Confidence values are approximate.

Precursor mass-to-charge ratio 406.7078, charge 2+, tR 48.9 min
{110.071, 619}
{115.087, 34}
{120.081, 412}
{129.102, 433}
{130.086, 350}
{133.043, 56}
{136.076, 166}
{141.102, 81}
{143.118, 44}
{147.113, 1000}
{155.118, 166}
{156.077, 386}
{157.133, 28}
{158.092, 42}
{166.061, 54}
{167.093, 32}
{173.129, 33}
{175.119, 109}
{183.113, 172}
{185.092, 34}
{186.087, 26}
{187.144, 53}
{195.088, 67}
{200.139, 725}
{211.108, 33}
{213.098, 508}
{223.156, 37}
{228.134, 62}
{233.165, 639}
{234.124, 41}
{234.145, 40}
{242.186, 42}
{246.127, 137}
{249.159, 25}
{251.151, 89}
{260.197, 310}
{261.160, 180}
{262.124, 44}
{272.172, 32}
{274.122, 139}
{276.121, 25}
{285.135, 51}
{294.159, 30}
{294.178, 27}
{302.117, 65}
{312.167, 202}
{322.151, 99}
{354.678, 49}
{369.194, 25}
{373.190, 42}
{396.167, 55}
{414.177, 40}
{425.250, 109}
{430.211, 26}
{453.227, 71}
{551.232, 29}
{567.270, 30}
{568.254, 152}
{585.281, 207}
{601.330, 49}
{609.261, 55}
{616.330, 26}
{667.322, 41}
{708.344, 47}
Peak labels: 200.139 a2, 110.071 imm(H), 213.098 y2, 156.077 y1, 585.281 y5, 312.167 y3, 425.250 y4, 195.088 y2-H2O, 228.134 b2, 133.043 imm(C(cam)), 373.190 internal C[Carbamidomethyl]LV, 211.108 b2-NH3, 294.159 y3-H2O, 430.211 internal C[Carbamidomethyl]LVG
Assignment: NIC[Carbamidomethyl]LVGH - high
Modified residues: carbamidomethylation on C3; Intensity explained: 34%; Cleavages seen: 5 of 6; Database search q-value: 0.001; From protein: Elongation factor G (GQ588_08695, A0A857DHC2); Residues: 11-17; Organism: Dehalobacter restrictus; Specificity: one end was not made by the enzyme; Stretches of unproven order: N1-I2

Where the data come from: Digestion enzyme: trypsin. Run on Orbitrap Exploris 480, fragmented with HCD.